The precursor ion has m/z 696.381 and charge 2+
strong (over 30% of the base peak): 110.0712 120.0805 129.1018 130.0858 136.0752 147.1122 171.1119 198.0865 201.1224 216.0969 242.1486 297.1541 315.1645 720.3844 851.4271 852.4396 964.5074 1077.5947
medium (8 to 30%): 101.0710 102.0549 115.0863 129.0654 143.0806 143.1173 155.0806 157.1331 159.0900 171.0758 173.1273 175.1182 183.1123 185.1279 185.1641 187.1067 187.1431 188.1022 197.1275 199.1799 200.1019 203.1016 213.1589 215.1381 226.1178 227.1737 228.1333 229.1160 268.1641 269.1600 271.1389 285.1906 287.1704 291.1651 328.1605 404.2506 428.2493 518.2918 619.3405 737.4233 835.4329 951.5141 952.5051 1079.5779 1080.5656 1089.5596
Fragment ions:
ion	m/z
y1-18	129.1018
y1-17	130.0858
y1	147.1122
a2	188.1022
b2-18	198.0865
b2	216.0969
a3	287.1704
y3	291.1651
b3-18	297.1541
b3	315.1645
y4	404.2506
b4	428.2493
y5	518.2918
y6	619.3405
y7	720.3844
y8	851.4271
y9	964.5074
y10	1077.5947
Peptide: NTVIIMTTNLGSK
Assignment confidence: secure, 99%
Mods: none
Chemical formula: C59H106N16O20S
Theoretical neutral mass: 1390.7490 Da
Explained intensity: 40%
Bonds covered: 10 of 12
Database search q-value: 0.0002
Observed mass: 1390.747 Da

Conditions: Palaeoproteomic analysis of dental calculus from premodern commoners buried in an urban cemetery, used to identify dietary proteins and assess the accessibility of food items. Calculus from each individual was extracted separately, and EDTA and pellet fractions were analysed by LC-MS/MS alongside bone collagen stable isotope analysis. Calculus (<10 mg) decalcified with EDTA (Tryps-IN protocol); EDTA supernatant and washed pellet fractions digested with trypsin and Lys-C, C18 StageTip cleanup; LC-MS/MS on Orbitrap Q Exactive Plus. The sample: organism: Homo sapiens; material: dental calculus (archaeological). The protease used was trypsin. Fragmentation: HCD; instrument: Q Exactive Plus.